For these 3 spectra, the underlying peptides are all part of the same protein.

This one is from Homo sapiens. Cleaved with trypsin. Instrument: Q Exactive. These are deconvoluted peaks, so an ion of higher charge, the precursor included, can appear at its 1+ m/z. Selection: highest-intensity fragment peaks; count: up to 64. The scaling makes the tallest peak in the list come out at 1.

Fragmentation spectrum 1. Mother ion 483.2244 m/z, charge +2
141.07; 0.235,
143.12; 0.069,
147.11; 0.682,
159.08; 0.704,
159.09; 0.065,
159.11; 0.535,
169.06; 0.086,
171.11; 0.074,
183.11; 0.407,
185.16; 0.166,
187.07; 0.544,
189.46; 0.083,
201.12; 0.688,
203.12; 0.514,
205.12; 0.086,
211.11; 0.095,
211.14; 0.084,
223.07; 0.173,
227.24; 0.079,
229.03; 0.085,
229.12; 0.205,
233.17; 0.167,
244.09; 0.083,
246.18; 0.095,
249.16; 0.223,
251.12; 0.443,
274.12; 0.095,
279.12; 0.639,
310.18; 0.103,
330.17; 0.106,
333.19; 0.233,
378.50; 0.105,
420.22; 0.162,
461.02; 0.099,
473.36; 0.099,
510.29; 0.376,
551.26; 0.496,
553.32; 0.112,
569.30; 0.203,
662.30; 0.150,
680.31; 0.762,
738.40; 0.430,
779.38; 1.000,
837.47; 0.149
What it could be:
1. GEVEMSWK: 99%
Fragment ions: y1 at 147.11 | a2 at 159.08 | b2 at 187.07 | y2 at 333.19 | y3 at 420.22 | y4 at 551.26 | y5-H2O at 662.30 | y5 at 680.31 | y6 at 779.38

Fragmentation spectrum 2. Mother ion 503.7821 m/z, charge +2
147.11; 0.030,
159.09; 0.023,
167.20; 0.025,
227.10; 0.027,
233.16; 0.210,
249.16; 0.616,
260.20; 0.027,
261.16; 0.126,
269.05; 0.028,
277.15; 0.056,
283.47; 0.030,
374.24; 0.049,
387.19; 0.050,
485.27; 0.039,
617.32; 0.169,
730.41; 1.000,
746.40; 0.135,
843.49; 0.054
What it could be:
1. YILDQGGLK: 99%
Fragment ions: y1 at 147.11 | a2 at 249.16 | y2 at 260.20 | b2 at 277.15 | y4 at 374.24 | y5-NH3 at 485.27 | y6 at 617.32 | y7 at 730.41 | y8 at 843.49

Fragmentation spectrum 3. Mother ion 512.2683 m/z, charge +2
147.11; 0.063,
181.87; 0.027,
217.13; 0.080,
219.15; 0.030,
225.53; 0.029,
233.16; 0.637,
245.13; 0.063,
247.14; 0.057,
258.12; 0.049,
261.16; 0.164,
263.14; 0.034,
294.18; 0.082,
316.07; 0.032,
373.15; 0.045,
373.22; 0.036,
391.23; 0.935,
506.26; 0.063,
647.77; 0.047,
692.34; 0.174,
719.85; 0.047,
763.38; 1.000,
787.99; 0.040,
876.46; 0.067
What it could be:
1. FLAWDPFK: 99%
Fragment ions: y1 at 147.11 | int. PF-CO at 217.13 | a2 at 233.16 | int. PF at 245.13 | int. AW at 258.12 | b2 at 261.16 | y2 at 294.18 | int. AWD at 373.15 | y3-H2O at 373.22 | y3 at 391.23 | y4 at 506.26 | y5 at 692.34 | y6 at 763.38 | y7 at 876.46

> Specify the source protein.
Villin-1 (VIL1, P09327).

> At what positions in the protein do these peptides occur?
GEVEMSWK (151-158), YILDQGGLK (286-294), FLAWDPFK (711-718).

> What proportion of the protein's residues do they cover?
25/827 residues (3%).